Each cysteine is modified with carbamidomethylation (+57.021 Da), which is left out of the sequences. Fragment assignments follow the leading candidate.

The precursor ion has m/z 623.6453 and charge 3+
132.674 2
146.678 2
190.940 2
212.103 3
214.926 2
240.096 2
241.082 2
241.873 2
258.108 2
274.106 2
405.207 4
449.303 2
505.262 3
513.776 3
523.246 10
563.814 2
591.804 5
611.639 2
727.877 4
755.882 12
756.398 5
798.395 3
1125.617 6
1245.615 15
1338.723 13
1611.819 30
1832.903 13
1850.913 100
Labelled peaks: y5+ 405.207 | y10++ 513.776 | y11+ 1125.617 | y13+ 1338.723 | y15++ 755.882 | y16+ 1611.819 | b2+ 258.108 | y10-NH3++ 505.262 | b2-H2O+ 240.096 | b2-NH3+ 241.082 | int TGD 274.106
Candidates, best first:
#1 QETGDNVVIRQSHGGSGK, 90%
Modifications: none
Chemical formula: C75H125N27O29
Mass error: +0.2 ppm
Backbone bonds with an ion: 6 of 17
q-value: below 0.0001
Precursor neutral mass: 1867.914 Da
Stretches of unproven order: Q1-E2, G4-D5, N6-V7, I9-H13, G14-K18

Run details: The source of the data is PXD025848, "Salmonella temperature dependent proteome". The sample derives from Salmonella enterica subsp. enterica serovar Typhimurium str. 14028S. Digestion protease: trypsin. Acquisition instrument: Q Exactive.